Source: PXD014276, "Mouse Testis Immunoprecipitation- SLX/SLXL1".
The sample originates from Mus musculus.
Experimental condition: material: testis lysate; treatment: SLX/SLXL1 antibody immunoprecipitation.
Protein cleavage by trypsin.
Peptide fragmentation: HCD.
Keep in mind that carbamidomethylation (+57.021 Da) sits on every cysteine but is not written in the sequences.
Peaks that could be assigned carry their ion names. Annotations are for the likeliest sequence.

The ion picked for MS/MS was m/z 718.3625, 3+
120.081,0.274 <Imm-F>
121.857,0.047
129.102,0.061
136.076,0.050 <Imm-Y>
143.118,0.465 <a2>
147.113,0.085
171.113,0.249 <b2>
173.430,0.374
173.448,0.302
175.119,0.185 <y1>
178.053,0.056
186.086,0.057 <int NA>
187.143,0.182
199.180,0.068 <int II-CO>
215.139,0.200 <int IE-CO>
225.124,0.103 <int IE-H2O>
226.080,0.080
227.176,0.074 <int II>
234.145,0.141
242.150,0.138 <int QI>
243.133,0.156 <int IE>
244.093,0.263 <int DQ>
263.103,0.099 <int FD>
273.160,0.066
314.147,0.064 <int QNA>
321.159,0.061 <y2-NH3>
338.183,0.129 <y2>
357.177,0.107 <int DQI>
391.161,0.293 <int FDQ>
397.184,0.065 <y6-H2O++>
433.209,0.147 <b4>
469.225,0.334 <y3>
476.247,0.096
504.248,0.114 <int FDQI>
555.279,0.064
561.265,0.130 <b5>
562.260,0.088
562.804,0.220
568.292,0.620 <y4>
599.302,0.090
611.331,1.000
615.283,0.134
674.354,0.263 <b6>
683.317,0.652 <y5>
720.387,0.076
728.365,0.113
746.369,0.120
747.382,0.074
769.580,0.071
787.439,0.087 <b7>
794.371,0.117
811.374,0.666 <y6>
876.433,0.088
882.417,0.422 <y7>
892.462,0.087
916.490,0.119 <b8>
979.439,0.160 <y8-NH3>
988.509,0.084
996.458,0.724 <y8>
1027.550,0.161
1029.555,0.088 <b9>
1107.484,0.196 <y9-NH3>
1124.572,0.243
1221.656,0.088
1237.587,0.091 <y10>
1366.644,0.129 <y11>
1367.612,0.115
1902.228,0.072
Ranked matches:
#1 AVFDQIIELQNAQDVMYR (99%)
PTMs: none | Calculated monoisotopic mass: 2152.0623 Da | Intensity explained: 64% | Backbone bonds with an ion: 15 of 17 | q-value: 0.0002